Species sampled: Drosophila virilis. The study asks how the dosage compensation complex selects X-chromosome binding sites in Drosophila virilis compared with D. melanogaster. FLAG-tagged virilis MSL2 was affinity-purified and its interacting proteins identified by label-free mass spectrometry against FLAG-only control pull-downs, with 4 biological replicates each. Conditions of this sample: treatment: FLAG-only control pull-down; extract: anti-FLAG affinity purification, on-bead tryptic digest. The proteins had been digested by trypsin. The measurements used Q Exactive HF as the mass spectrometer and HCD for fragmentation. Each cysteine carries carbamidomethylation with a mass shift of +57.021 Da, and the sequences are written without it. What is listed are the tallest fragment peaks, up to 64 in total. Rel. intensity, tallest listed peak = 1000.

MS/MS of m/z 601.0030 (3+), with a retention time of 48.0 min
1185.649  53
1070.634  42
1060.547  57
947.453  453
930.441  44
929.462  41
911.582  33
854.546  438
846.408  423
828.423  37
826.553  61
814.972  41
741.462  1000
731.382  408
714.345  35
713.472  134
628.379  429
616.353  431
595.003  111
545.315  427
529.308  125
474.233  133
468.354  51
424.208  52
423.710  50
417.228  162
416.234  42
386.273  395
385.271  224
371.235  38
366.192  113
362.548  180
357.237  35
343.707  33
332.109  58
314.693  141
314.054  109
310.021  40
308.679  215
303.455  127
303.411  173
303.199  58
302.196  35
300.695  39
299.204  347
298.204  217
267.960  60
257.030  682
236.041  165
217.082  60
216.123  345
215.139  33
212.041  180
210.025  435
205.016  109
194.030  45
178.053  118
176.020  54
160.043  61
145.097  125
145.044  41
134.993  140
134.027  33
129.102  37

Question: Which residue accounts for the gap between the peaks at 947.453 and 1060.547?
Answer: The interval measures 113.094 and matches leucine or isoleucine (L/I), residue mass 113.084.

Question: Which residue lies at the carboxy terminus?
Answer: Lysine, i.e. K.

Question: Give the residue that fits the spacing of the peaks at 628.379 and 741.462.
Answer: The match is leucine or isoleucine (L/I): gap 113.083, residue mass 113.084.

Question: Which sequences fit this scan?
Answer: TATRVVLLTDDAGNRAK - 0.99

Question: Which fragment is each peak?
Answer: y5 545.315, y6 616.353, y6 2+ 308.679, y7 731.382, y7 2+ 366.192, y8 846.408, y8 2+ 423.710, y9 947.453, y9 2+ 474.233, y10 1060.547, b5 529.308, b6 628.379, b6 2+ 314.693, b7 741.462, b7 2+ 371.235, b8 854.546, b10 1070.634, b11 1185.649, y1-H2O 129.102, y7-NH3 714.345, y9-NH3 930.441, a2 145.097, a7 713.472, a8 826.553, parent-H2O 3+ 595.003, internal LT 215.139, internal TD 217.082, internal TDD 332.109, y8 2+ isotope 424.208

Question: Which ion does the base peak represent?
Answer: For m/z 741.462, the assignment is b7: the first 7 residues (TATRVVL), charge 1+.

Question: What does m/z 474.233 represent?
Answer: The peak at m/z 474.233 comes from y9 2+, that is, the last 9 residues (TDDAGNRAK), charge 2+.